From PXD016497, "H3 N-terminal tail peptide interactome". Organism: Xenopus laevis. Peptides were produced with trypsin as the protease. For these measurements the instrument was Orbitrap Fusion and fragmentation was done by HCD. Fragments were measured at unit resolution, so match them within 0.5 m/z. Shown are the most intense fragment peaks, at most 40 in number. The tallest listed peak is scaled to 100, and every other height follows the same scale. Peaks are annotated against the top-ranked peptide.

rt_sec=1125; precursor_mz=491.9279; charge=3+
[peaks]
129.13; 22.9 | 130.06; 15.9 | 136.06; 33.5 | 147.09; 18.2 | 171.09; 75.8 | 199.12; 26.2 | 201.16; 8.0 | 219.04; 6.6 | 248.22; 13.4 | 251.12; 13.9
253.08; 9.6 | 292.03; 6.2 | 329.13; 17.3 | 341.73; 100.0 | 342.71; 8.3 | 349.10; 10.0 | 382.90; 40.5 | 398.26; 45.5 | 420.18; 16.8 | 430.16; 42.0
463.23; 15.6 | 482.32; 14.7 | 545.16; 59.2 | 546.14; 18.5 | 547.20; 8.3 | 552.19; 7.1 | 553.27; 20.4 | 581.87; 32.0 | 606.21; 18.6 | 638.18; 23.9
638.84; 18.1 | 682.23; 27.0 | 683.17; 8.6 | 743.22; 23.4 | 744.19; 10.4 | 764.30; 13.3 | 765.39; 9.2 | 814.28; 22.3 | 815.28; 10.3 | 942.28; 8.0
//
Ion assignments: y1 147.09 | y2 248.22 | y4 420.18 | y6 606.21 | y7 743.22 | y8 814.28 | y9 942.28 | y10(2+) 553.27 | y11(2+) 581.87 | y12(2+) 638.18 | b2 199.12 | a2 171.09 | immonium Y 136.06 | y7 isotope 744.19 | y8 isotope 815.28
Candidate: VVIGYQAHADTATK
ID confidence: 0.98
Other candidates: none close
Error: -0.3 ppm
Explained intensity: 39%
Bonds covered: 10 of 13
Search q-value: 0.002
Residues the ladder does not order: A9-D10, T11-A12